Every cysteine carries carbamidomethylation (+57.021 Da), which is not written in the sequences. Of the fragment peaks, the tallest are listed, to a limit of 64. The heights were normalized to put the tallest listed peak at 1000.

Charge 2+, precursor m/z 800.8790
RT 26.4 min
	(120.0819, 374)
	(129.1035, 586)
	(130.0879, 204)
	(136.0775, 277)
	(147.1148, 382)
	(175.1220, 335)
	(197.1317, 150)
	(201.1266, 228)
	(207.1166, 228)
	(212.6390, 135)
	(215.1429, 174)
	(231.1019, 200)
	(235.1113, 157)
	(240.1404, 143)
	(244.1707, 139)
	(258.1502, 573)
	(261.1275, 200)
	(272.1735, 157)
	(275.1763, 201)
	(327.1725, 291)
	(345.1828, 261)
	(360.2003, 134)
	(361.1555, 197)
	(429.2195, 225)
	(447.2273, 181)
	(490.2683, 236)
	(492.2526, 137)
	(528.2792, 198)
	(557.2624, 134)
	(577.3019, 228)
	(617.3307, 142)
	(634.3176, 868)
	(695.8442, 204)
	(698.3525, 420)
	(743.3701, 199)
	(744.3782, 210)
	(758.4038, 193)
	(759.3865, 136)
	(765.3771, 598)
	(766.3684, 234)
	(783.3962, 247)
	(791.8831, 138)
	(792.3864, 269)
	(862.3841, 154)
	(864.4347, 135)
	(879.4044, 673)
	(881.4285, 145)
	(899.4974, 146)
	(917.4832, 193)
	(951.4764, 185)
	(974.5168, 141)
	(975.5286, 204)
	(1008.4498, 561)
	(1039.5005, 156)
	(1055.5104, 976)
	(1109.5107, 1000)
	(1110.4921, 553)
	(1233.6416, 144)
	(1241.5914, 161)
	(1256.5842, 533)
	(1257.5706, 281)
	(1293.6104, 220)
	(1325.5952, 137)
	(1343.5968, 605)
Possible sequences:
1) SGISFTENMGSSQQK, confident
Modified residues: none
Molecular formula: C65H105N19O26S
Mass error: +14.7 ppm
Bonds covered: 11 of 14
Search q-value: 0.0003
Residues whose order the peaks leave open: S1-I3, S12-Q13
Labelled peaks:
	(120.0819, 374) immonium F
	(129.1035, 586) y1-H2O
	(130.0879, 204) y1-NH3
	(136.0775, 277) ?
	(147.1148, 382) y1
	(175.1220, 335) ?
	(197.1317, 150) ?
	(201.1266, 228) ?
	(207.1166, 228) ?
	(212.6390, 135) ?
	(215.1429, 174) ?
	(231.1019, 200) ?
	(235.1113, 157) ?
	(240.1404, 143) b3-H2O
	(244.1707, 139) ?
	(258.1502, 573) b3
	(261.1275, 200) ?
	(272.1735, 157) ?
	(275.1763, 201) y2
	(327.1725, 291) b4-H2O
	(345.1828, 261) b4
	(360.2003, 134) ?
	(361.1555, 197) ?
	(429.2195, 225) ?
	(447.2273, 181) ?
	(490.2683, 236) y4
	(492.2526, 137) b5
	(528.2792, 198) ?
	(557.2624, 134) ?
	(577.3019, 228) y5
	(617.3307, 142) ?
	(634.3176, 868) y6
	(695.8442, 204) ?
	(698.3525, 420) ?
	(743.3701, 199) ?
	(744.3782, 210) ?
	(758.4038, 193) ?
	(759.3865, 136) ?
	(765.3771, 598) y7
	(766.3684, 234) ?
	(783.3962, 247) ?
	(791.8831, 138) precursor-H2O 2+
	(792.3864, 269) ?
	(862.3841, 154) y8-NH3
	(864.4347, 135) ?
	(879.4044, 673) y8
	(881.4285, 145) ?
	(899.4974, 146) ?
	(917.4832, 193) ?
	(951.4764, 185) ?
	(974.5168, 141) ?
	(975.5286, 204) ?
	(1008.4498, 561) y9
	(1039.5005, 156) ?
	(1055.5104, 976) ?
	(1109.5107, 1000) y10
	(1110.4921, 553) ?
	(1233.6416, 144) ?
	(1241.5914, 161) ?
	(1256.5842, 533) y11
	(1257.5706, 281) ?
	(1293.6104, 220) ?
	(1325.5952, 137) y12-H2O
	(1343.5968, 605) y12

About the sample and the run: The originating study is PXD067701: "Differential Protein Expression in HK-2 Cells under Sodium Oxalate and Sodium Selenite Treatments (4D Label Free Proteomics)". Sample source (organism): Homo sapiens. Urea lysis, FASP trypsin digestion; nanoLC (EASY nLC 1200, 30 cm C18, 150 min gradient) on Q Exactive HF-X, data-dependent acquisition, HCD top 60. Conditions of this sample: strain: HK-2; material: cells. Digestion was done with trypsin. Fragmentation: HCD.